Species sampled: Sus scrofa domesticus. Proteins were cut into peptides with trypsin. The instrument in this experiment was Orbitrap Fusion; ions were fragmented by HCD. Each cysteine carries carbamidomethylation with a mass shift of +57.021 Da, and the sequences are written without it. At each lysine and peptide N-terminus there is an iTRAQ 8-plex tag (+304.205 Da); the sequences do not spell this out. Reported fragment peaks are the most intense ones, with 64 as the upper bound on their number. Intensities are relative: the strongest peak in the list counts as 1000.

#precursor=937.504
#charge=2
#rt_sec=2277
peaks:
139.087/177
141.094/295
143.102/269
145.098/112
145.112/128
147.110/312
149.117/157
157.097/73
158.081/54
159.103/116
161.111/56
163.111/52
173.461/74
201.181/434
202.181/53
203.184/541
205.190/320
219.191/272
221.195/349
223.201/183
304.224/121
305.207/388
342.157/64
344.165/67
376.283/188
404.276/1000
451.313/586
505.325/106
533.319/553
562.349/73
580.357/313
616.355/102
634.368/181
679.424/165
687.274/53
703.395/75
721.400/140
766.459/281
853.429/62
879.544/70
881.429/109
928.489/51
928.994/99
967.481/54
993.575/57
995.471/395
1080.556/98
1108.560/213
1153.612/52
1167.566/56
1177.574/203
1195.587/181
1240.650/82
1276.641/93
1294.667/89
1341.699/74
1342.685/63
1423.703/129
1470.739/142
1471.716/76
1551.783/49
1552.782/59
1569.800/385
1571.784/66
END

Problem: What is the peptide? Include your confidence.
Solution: VETSCNLSVEK
Estimated confidence: 0.99

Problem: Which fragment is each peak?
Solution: [(404.276, "b1"), (451.313, "y1"), (533.319, "b2"), (995.471, "b6"), (580.357, "y2"), (766.459, "y4"), (1108.560, "b7"), (1177.574, "b8-18"), (376.283, "a1"), (634.368, "b3"), (1195.587, "b8"), (679.424, "y3"), (1470.739, "y10"), (721.400, "b4"), (1423.703, "b10"), (881.429, "b5"), (505.325, "a2"), (616.355, "b3-18"), (928.994, "prec-17(2+)"), (1080.556, "a7"), (1276.641, "b9-18"), (1294.667, "b9"), (1240.650, "y8"), (703.395, "b4-18"), (1341.699, "y9"), (562.349, "y2-18"), (879.544, "y5"), (853.429, "a5"), (993.575, "y6"), (967.481, "a6"), (1153.612, "y7"), (928.489, "prec-18(2+)")]

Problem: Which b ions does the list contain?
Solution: b1, b2, b3, b4, b5, b6, b7, b8, b9 and b10.

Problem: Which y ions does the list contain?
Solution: y1, y2, y3, y4, y5, y6, y7, y8, y9 and y10.

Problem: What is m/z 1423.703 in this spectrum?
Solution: At m/z 1423.703 the ion is b10, which denotes the first 10 residues (VETSCNLSVE), charge 1+.

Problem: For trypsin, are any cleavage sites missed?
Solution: Zero missed sites.